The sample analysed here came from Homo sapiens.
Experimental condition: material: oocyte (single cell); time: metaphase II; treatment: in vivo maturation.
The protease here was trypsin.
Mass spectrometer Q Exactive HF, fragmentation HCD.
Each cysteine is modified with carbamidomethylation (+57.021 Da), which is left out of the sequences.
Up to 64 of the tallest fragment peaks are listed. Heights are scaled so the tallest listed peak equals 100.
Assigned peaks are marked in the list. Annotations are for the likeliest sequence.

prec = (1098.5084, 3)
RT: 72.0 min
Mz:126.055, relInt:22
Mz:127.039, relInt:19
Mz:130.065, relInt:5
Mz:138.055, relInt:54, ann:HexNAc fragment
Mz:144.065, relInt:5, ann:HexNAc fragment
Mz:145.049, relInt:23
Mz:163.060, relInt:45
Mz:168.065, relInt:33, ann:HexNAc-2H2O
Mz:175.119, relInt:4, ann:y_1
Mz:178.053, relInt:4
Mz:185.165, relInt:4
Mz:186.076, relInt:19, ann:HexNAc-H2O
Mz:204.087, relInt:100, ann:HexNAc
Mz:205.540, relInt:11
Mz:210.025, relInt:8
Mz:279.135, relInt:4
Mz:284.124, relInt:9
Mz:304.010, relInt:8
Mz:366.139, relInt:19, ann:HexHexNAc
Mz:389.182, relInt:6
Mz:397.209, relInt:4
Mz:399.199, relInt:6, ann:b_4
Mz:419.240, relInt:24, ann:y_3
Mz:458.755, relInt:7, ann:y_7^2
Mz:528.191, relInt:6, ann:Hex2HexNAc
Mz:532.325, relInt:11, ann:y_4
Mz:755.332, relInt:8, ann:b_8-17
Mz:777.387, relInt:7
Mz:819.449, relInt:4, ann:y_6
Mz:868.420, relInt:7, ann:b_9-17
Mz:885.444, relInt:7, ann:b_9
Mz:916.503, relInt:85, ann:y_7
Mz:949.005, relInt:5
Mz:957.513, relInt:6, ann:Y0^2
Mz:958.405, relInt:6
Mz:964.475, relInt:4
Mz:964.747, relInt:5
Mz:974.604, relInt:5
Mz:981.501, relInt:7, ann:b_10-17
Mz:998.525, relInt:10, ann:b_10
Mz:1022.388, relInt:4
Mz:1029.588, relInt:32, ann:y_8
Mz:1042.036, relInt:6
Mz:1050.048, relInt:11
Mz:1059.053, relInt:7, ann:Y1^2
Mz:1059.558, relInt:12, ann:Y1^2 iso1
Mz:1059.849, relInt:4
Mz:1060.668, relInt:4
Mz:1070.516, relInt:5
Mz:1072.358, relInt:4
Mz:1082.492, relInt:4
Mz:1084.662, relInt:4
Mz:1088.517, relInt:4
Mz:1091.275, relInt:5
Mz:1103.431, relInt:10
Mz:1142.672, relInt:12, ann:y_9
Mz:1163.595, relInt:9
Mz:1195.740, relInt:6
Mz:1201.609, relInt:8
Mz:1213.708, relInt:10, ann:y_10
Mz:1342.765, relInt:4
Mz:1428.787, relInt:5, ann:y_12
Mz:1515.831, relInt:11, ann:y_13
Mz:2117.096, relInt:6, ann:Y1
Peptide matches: {"QGN(HexNAc2Hex6)VSSQAILPTWLPFR as its M+1 isotope": "90%"}
Explained intensity: 64%
Neutral mass: 3292.503 Da (M+1 peak)